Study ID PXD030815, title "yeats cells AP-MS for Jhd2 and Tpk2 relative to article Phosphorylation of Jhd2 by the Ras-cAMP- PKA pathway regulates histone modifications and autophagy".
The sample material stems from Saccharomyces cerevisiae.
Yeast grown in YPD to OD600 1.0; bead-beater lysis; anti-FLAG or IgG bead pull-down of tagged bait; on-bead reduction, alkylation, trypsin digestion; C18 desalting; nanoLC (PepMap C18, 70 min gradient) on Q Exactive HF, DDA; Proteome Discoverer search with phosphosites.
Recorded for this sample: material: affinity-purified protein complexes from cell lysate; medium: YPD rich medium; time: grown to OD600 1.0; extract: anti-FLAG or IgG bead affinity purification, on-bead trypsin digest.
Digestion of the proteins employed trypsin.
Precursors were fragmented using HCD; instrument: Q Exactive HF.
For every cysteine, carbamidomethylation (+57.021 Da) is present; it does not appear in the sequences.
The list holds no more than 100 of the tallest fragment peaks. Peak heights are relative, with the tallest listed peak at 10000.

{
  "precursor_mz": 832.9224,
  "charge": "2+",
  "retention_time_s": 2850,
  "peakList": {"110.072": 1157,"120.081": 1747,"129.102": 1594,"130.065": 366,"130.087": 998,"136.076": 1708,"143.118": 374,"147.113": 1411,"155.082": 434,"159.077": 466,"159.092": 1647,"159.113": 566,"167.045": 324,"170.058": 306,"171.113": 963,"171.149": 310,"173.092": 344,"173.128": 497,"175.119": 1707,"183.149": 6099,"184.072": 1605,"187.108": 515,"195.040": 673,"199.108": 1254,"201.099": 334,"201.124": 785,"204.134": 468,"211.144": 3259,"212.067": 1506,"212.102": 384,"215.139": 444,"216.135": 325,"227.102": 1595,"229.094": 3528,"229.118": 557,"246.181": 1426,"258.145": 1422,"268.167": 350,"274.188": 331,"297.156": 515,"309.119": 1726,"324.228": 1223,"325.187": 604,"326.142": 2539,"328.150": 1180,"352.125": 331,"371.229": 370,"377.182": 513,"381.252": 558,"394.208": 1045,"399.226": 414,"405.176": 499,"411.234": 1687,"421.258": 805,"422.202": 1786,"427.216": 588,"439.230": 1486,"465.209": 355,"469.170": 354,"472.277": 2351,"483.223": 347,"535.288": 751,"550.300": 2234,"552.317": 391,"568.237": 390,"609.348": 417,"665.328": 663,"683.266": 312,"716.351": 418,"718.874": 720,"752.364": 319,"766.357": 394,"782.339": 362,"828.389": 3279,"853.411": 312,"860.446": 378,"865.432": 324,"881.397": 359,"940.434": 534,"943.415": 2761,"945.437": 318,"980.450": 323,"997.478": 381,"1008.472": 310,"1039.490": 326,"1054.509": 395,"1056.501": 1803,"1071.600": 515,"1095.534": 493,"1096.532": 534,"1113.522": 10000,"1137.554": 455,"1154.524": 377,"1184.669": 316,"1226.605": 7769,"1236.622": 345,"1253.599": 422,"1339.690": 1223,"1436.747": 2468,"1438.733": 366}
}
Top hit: NNPILGLDYDEFVR
Estimated probability: 0.90
Chemical formula: C75H113N19O24; Monoisotopic mass: 1663.8206 Da; Cleavages seen: 12 of 13; Observed mass: 1663.830 Da; Peptide ends: one end was not made by the enzyme; Residues whose order the peaks leave open: none
Labelled peaks: 175.119: y1; 274.188: y2; 421.258: y3; 550.300: y4; 665.328: y5; 828.389: y6; 943.415: y7; 1056.501: y8; 1113.522: y9; 1226.605: y10; 1339.690: y11; 1436.747: y12; 718.874: y12^2; 229.094: b2; 439.230: b4; 552.317: b5; 212.067: b2-17; 309.119: b3-17; 422.202: b4-17; 535.288: b5-17; 201.099: a2; 411.234: a4; 143.118: LG-28 internal; 171.113: LG internal; 183.149: PI-28 internal; 201.124: LD-28 internal; 211.144: PI internal; 212.102: NP internal; 229.118: LD internal; 324.228: PIL internal; 325.187: NPI internal; 381.252: PILG internal; 399.226: LGLD internal; 120.081: immonium F; 136.076: immonium Y